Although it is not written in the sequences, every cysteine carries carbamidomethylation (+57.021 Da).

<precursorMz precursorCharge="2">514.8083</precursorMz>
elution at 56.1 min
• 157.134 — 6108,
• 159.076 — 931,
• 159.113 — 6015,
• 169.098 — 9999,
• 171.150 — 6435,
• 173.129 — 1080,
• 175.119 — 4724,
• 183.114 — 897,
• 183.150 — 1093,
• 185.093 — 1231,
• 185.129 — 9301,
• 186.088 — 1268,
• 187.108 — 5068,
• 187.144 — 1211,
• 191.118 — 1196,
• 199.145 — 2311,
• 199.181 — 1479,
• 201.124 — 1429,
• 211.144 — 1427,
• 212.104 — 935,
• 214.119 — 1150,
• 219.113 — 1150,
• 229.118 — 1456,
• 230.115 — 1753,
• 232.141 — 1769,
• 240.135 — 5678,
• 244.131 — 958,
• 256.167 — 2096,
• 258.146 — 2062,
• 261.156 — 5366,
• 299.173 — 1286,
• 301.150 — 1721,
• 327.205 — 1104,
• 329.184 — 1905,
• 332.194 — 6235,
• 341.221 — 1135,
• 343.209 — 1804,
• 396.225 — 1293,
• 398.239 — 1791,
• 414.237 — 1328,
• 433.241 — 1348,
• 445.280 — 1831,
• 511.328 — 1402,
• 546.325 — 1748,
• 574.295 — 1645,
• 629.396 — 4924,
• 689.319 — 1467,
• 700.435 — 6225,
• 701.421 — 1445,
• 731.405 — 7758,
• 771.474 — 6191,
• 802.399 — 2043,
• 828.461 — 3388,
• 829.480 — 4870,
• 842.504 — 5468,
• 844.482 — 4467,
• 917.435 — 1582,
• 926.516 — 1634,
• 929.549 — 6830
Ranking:
1. VSAAALALANK (confidence 0.99)
Precursor error: -0.5 ppm
Intensity explained: 59%
Backbone bonds with an ion: 8 of 10
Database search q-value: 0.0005
From protein: Mitofilin (THAPSDRAFT_11175, B8LD99)
Identified fragments:
157.134 → int AL-CO
159.076 → int SA
159.113 → a2+
169.098 → b2-H2O+
185.129 → int AL
186.088 → int AN
187.108 → b2+
212.104 → int SAA-H2O
214.119 → int AAA
230.115 → int SAA
240.135 → b3-H2O+
244.131 → y2-NH3+
256.167 → int AAL
258.146 → b3+
261.156 → y2+
299.173 → int LAN
301.150 → int SAAA
327.205 → int AAAL
329.184 → b4+
332.194 → y3+
445.280 → y4+
629.396 → y6+
700.435 → y7+
771.474 → y8+
842.504 → y9+
929.549 → y10+

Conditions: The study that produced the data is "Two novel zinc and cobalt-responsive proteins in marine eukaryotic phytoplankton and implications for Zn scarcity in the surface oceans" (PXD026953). Recorded for this sample: organism: Thalassiosira pseudonana; strain: CCMP1335; material: whole cells; treatment: cobalt added (no zinc); time: log phase; medium: EDTA-buffered trace metal seawater medium. The protease here was trypsin. Instrument for these spectra: Q Exactive.